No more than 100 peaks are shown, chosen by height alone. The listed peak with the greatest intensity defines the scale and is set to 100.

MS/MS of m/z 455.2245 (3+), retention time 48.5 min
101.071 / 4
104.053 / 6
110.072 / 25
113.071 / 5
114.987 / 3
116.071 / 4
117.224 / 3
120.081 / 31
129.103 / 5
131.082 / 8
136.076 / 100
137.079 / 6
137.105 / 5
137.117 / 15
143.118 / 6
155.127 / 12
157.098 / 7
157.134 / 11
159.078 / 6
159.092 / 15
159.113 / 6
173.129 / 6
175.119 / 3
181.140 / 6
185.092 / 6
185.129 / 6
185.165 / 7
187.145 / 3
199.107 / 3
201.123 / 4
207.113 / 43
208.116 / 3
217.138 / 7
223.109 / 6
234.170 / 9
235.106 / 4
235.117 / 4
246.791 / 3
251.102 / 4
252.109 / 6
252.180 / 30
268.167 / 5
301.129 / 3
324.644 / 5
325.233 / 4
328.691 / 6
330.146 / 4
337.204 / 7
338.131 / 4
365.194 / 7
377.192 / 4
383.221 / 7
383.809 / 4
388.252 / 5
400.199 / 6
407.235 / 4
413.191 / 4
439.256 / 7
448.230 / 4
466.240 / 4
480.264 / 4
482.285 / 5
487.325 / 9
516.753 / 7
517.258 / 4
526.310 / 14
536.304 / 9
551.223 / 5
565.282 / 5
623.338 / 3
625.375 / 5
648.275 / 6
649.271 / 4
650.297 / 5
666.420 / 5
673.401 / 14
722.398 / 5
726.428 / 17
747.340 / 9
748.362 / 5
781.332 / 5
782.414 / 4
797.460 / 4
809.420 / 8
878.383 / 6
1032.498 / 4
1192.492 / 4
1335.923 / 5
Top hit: YAPSYYHVMPK[Label:13C(6)15N(2)]
Est. probability: 90%
PTMs: a heavy SILAC label on K11
Elemental formula: C59[13C]6H90N12[15N]2O16S
Error: -0.4 ppm
Source protein: ATPase family AAA domain-containing protein 2 (ATAD2, Q6PL18)
Location: 1118-1128
Observed mass: 1362.652 Da
Peak identities:
- 155.127: y1
- 252.180: y2
- 383.221: y3
- 482.285: y4
- 782.414: y6
- 1032.498: y8
- 516.753: y8^2
- 565.282: y9^2
- 377.192: y9^3
- 235.106: b2
- 137.117: y1-H2O
- 234.170: y2-H2O
- 207.113: a2
- 400.199: internal YHV
- 551.223: internal SYYH
- 648.275: internal PSYYH
- 747.340: internal PSYYHV
- 104.053: Imm-M
- 110.072: Imm-H
- 136.076: Imm-Y
- 137.079: Imm-Y M+1
- 208.116: a2 M+1
- 517.258: y8^2 M+1

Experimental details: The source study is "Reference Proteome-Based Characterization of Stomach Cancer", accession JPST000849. Sample organism: Homo sapiens. Proteolysis was carried out with trypsin. Spectra from Q Exactive, fragmentation method HCD.